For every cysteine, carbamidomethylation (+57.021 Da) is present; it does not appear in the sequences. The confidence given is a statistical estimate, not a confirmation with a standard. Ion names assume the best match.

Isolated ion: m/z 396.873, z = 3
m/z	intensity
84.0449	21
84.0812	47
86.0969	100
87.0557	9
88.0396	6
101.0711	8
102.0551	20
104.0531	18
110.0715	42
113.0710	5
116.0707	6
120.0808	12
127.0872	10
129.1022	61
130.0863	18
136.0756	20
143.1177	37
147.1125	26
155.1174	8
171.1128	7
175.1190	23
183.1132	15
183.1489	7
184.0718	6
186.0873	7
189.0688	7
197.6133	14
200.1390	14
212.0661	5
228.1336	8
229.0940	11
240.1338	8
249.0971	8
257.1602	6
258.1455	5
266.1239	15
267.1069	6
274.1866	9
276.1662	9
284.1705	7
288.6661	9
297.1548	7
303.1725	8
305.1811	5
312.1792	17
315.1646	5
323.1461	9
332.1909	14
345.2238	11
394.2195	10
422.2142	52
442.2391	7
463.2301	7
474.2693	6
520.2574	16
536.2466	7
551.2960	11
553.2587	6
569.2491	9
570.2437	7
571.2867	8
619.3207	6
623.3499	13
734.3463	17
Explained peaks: 147.1125 -> y1 +K; 305.1811 -> y3 +SA; 442.2391 -> y4 +H; 571.2867 -> y5 +E; 734.3463 -> y6 +Y; 228.1336 -> b2 +LN; 129.1022 -> y1-H2O; 130.0863 -> y1-NH3; 200.1390 -> a2; 84.0449 -> imm. E-H2O; 84.0812 -> imm. K-NH3; 86.0969 -> imm. L/I; 87.0557 -> imm. N; 102.0551 -> imm. E; 110.0715 -> imm. H; 136.0756 -> imm. Y
Suggested sequence: LNNIYEHSAK (0.99)
Backbone bonds with an ion: 6 of 9; Residues whose order the peaks leave open: L1-N2, N3-I4, S8-A9

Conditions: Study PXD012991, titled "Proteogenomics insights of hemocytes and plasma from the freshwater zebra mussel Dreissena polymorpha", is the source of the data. The sample is from Dreissena polymorpha. Proteolysis: trypsin. The spectra were recorded on Q Exactive.